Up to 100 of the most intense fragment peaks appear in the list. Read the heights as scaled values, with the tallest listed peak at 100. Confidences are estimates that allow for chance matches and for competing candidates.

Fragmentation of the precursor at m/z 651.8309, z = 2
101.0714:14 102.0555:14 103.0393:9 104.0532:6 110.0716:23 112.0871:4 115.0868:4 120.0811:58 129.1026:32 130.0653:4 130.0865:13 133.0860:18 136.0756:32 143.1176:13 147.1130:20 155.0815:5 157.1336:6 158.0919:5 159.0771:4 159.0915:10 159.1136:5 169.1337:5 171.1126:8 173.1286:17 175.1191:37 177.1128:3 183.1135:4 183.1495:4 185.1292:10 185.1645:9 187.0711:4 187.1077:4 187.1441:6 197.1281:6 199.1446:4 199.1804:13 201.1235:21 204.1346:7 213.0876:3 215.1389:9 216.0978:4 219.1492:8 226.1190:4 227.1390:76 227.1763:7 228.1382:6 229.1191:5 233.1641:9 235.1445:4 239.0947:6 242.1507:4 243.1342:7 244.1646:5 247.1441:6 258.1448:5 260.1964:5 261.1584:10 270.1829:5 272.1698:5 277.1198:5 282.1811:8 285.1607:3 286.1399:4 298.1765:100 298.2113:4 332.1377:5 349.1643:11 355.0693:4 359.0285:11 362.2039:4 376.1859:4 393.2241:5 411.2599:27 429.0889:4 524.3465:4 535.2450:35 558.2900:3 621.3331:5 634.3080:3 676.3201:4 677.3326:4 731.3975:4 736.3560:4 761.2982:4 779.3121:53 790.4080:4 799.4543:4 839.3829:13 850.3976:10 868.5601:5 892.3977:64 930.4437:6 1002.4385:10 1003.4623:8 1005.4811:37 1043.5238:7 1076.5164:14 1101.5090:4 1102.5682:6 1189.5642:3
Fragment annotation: 298.1765 -> b(3), 227.1390 -> b(2), 892.3977 -> y(6), 779.3121 -> y(5), 1005.4811 -> y(7), 175.1191 -> y(1), 535.2450 -> y(3), 411.2599 -> b(4), 1076.5164 -> y(8), 102.0555 -> imm. E, 199.1804 -> LL-CO internal, 349.1643 -> y(2), 185.1292 -> LA internal, 159.0915 -> imm. W, 215.1389 -> LE-CO internal, 243.1342 -> LE internal, 227.1763 -> LL internal, 157.1336 -> LA-CO internal, 158.0919 -> y(1)-NH3, 332.1377 -> y(2)-NH3, 270.1829 -> a(3), 298.2113 -> LAL internal, 524.3465 -> b(5), 199.1446 -> a(2), 112.0871 -> imm. R-NH3, 761.2982 -> y(5)-H2O
Possible identities: {"[+42.0106]-ALALLEDWC[+71.0371]R": "99%"}
PTMs: acetylation on the N-terminus and propionamide on C9
Share of listed intensity explained: 48%
Bonds covered: 7 of 9
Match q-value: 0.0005
Protein: Paraneoplastic antigen Ma2 (PNMA2, Q9UL42)
Location: 2-11
Measured neutral mass: 1301.647 Da

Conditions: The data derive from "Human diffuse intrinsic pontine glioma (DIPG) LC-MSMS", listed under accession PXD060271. The sample under study is from Homo sapiens. The protease here was trypsin. Mass spectrometer: Q Exactive HF. Fragmentation method: HCD.